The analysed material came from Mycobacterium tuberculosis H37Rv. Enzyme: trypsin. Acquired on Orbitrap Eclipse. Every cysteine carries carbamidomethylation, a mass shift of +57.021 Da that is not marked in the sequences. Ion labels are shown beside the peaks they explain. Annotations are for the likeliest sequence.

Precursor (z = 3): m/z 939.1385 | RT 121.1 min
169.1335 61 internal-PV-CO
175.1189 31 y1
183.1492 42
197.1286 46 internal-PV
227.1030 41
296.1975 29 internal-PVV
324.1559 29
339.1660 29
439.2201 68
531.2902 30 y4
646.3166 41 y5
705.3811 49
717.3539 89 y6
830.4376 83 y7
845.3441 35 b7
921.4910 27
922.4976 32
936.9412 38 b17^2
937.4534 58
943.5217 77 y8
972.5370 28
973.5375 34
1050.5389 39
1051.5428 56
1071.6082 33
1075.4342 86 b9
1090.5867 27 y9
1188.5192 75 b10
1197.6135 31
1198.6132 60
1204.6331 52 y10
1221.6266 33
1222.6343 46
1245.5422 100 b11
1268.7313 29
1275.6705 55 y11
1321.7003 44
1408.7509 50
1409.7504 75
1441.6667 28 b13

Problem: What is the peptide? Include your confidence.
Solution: [Gln->pyro-Glu]-QGREEFDTELGPVVANFLLADEINR
How sure: very high